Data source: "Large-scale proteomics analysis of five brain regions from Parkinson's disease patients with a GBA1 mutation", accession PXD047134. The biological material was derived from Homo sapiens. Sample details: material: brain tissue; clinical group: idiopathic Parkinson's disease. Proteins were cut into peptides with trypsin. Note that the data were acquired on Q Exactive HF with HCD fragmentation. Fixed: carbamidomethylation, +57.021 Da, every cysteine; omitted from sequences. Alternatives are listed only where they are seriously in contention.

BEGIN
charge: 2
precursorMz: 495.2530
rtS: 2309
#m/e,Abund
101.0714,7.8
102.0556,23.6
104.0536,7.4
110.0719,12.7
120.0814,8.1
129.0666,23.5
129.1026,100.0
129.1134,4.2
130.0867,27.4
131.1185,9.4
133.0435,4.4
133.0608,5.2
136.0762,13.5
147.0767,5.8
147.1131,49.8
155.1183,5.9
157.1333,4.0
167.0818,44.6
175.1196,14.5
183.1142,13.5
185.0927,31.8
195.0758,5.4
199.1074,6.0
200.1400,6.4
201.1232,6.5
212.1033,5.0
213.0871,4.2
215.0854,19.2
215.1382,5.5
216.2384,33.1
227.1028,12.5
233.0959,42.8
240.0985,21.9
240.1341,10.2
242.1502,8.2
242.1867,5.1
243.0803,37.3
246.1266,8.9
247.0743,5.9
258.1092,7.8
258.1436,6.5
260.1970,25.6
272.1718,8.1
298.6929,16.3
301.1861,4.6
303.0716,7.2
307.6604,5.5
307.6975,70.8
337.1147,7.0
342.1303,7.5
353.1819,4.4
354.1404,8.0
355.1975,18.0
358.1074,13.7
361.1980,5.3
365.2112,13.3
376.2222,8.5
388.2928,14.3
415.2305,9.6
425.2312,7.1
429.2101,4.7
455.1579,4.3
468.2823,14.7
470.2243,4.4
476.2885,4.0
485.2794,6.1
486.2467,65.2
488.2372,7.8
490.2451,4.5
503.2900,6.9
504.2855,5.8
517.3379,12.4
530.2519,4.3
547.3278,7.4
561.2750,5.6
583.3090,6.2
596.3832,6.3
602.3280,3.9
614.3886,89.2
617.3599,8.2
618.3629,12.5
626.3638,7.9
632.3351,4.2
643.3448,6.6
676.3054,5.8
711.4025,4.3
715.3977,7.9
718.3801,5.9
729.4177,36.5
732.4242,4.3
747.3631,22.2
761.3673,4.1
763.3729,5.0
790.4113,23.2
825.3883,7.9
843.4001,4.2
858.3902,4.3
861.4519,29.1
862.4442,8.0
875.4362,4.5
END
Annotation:
- 102.06: a1
- 104.05: immonium M
- 129.10: y1-H2O
- 130.09: y1-NH3
- 147.11: y1
- 185.09: internal-DP-CO
- 199.11: internal-PE-CO
- 213.09: internal-DP
- 227.10: internal-PE
- 233.10: a2
- 240.13: internal-EK-H2O
- 242.19: y2-H2O
- 243.08: b2-H2O
- 247.07: internal-MD
- 258.14: internal-EK
- 260.20: y2
- 298.69: y5-H2O++
- 307.70: y5++
- 342.13: internal-DPE
- 355.20: internal-PEK
- 358.11: b3-H2O
- 365.21: y6++
- 388.29: y3
- 455.16: b4-H2O
- 468.28: internal-PEKL
- 470.22: internal-DPEK
- 486.25: parent-H2O++
- 517.34: y4
- 596.38: y5-H2O
- 614.39: y5
- 711.40: y6-H2O
- 729.42: y6
- 825.39: b7-H2O
- 843.40: b7
Proposed sequence: EMDPEKLK (very high, 99%)
Mods: none; Molecular formula: C42H72N10O15S; Monoisotopic mass: 988.4899 Da; Share of listed intensity explained: 57%; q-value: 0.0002; Taxon: Homo sapiens